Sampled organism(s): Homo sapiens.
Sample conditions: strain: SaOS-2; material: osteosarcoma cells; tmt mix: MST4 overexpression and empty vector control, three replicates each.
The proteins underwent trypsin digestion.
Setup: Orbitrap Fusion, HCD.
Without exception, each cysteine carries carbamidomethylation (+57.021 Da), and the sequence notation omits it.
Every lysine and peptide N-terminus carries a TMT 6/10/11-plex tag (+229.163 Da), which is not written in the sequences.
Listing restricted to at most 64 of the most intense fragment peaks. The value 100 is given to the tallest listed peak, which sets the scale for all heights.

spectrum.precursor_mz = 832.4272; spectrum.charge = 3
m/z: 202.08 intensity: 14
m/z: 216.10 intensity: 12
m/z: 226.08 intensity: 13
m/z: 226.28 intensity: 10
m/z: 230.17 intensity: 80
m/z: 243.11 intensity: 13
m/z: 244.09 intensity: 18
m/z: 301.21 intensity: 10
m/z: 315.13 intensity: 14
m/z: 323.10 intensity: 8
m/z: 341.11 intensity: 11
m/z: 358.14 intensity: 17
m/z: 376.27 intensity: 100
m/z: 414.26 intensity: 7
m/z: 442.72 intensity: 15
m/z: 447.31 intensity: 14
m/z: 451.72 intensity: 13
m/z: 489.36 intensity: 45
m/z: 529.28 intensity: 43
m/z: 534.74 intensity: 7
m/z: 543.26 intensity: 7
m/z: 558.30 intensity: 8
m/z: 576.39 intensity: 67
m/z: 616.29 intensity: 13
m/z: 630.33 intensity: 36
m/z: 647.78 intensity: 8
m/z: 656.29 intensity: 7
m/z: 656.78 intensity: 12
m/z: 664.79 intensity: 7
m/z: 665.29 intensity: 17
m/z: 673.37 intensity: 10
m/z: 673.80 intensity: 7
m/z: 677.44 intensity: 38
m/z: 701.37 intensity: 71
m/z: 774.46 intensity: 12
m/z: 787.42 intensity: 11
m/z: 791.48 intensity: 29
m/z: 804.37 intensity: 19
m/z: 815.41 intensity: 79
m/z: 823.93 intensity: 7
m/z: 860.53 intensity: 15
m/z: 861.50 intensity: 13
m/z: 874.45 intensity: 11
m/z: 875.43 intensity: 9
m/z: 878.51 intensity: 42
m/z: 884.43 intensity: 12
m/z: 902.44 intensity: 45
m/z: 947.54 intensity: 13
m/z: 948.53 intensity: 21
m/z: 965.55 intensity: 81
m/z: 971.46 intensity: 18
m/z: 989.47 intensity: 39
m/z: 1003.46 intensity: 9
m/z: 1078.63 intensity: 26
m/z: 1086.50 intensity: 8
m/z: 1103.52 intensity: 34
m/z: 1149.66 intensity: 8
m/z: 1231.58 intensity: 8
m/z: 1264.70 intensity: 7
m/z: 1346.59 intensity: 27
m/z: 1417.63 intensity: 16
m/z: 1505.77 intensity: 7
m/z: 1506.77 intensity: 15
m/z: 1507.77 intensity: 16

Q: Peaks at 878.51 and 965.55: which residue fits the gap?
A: For a gap of 87.04, the match is serine (S), with residue mass 87.03.

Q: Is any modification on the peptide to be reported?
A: No.

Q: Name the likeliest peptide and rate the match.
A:
- PSDTANSSNQDALSSNTSLK	secure

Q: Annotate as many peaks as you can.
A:
376.27 → y1
965.55 → y7
230.17 → tag ion
815.41 → b6
701.37 → b5
576.39 → y3
489.36 → y2
902.44 → b7
529.28 → b3
878.51 → y6
989.47 → b8
677.44 → y4
630.33 → b4
1103.52 → b9
791.48 → y5
1346.59 → b11
1078.63 → y8
948.53 → y7-NH3
244.09 → QD internal
971.46 → b8-H2O
358.14 → NQD internal
1417.63 → b12
315.13 → QDA internal
202.08 → NS internal
947.54 → y7-H2O
243.11 → NQ internal
861.50 → y6-NH3
216.10 → NT internal
774.46 → y5-NH3
884.43 → b7-H2O
874.45 → a7
673.37 → a5
1086.50 → b9-NH3
1149.66 → y9
1231.58 → b10
1264.70 → y10
414.26 → b2

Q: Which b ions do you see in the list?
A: b2, b3, b4, b5, b6, b7, b8, b9, b10, b11 and b12.